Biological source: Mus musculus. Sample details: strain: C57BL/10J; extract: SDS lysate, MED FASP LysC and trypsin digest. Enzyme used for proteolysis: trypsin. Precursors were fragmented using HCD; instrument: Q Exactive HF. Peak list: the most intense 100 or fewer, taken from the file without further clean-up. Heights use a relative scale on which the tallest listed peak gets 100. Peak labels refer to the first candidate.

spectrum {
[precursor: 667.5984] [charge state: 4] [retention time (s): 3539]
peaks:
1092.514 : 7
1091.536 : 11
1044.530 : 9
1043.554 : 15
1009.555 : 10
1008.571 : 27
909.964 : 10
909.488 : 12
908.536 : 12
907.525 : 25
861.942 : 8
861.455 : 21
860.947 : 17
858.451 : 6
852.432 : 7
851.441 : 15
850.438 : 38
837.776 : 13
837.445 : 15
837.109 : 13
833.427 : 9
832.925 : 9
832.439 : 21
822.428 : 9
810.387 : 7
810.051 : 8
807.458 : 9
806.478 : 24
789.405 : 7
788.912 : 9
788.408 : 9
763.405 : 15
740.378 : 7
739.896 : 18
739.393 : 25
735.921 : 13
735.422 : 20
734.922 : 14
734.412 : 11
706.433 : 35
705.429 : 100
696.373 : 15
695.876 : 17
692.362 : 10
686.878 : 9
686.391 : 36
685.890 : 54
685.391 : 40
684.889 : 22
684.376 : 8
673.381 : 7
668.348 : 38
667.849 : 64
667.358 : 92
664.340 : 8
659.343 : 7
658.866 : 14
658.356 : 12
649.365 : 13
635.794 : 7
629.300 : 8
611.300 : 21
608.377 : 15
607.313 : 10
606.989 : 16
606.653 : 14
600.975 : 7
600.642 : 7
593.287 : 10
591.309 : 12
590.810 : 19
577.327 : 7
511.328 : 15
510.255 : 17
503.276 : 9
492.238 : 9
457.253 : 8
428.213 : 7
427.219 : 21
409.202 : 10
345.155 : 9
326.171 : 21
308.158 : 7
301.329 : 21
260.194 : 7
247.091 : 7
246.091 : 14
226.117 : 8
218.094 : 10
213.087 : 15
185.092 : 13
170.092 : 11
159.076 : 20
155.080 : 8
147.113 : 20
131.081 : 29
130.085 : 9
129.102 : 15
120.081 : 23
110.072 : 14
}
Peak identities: y1 at 147.113; y2 at 260.194; y4 at 503.276; y6 at 673.381; y8 at 858.451; y10 at 1043.554; y11 2+ at 590.810; y13 2+ at 695.876; y14 2+ at 739.393; y15 2+ at 788.912; y16 2+ at 832.439; y17 2+ at 860.947; y18 2+ at 909.488; y18 3+ at 606.653; y24 3+ at 837.109; b2 at 159.076; b6 at 664.340; b7 at 763.405; b8 at 850.438; b11 at 1091.536; y1-H2O at 129.102; y1-NH3 at 130.085; y13-H2O 2+ at 686.878; y17-NH3 2+ at 852.432; y21-NH3 2+ at 1044.530; b17-NH3 2+ at 832.925; a2 at 131.081; internal QAVE at 428.213; imm. H at 110.072; imm. F at 120.081; y11 2+ 13C at 591.309; y18 3+ 13C at 606.989; y13 2+ 13C at 696.373; y14 2+ 13C at 739.896; b17-NH3 2+ 13C at 833.427; y24 3+ 13C at 837.445; y24 3+ 13C2 at 837.776; b8 13C at 851.441; y17 2+ 13C at 861.455
Proposed peptide: SAFTRTVSPGSVSPIHGQGQAVENLK
How sure: 99%
Also possible: none in contention
Modified residues: none
Theoretical neutral mass: 2666.3776 Da
Error: -4.9 ppm
Explained intensity: 34%
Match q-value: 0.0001
Neutral mass: 2666.364 Da
Apparently also in the isolation window: DPLTTTPPPPVAK, charge 2, m/z 667.37; its peaks: b2 at 213.087; b3 at 326.171; b4 at 427.219; y6 at 608.377; y7 at 705.429; y8 at 806.478; y9 at 907.525; y10 at 1008.571